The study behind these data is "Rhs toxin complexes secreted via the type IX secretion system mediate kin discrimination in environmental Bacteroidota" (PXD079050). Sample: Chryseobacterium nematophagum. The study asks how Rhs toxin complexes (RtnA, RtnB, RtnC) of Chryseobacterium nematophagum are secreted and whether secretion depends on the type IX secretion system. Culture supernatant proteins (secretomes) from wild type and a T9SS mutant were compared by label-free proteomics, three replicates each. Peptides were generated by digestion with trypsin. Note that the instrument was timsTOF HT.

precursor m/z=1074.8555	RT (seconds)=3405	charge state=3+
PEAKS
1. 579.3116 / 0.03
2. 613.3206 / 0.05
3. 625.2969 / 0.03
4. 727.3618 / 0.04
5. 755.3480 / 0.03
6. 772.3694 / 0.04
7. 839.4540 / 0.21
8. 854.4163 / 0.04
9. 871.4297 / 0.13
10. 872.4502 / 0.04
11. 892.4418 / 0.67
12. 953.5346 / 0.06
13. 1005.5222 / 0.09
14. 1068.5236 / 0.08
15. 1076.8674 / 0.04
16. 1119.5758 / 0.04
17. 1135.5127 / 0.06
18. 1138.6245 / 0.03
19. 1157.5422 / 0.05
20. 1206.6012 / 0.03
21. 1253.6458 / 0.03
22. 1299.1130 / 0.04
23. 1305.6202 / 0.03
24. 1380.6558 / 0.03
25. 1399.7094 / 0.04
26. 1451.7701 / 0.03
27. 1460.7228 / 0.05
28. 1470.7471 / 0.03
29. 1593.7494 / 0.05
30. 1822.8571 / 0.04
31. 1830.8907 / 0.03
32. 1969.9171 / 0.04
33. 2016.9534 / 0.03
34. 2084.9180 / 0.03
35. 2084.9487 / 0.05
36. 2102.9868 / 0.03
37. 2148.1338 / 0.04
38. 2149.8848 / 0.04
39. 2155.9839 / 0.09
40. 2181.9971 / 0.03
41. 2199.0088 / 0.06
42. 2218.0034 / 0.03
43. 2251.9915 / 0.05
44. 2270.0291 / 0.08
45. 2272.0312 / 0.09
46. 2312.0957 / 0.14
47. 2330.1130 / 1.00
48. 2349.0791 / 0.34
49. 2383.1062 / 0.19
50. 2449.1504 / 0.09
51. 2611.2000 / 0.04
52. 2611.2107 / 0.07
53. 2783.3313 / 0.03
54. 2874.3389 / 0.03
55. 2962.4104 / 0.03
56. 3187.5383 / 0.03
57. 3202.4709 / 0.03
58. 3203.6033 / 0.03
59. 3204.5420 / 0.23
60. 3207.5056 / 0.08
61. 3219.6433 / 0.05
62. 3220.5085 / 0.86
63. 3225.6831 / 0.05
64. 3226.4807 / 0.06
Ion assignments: y5 = 579.3116, y8 +PSE = 892.4418, y9 +I = 1005.5222, y10 +N = 1119.5758, y11 +S = 1206.6012, y15 = 1593.7494, y18 +AGT = 1822.8571, y19 +F = 1969.9171, y20 +D = 2084.9487, y21 +A = 2155.9839, y22 +N = 2270.0291, y22(2+) = 1135.5127, y23 +L = 2383.1062, y25(2+) +NI = 1305.6202, b5 = 613.3206, b6 +N = 727.3618, b8 +IL = 953.5346, b10 +NA = 1138.6245, b11 +D = 1253.6458, b17 = 1830.8907, b19 +DA = 2016.9534, b21 +SN = 2218.0034, y22-H2O = 2251.9915, y28-H2O = 2962.4104
Peptide: IEQQ(+0.98)INILNADFAGTNSDASNIPSEFDAVK
Conf.: low
Alternative assignments: IEQ(+0.98)QINILNADFAGTNSDASNIPSEFDAVK - low
These differ only in where the modification sits.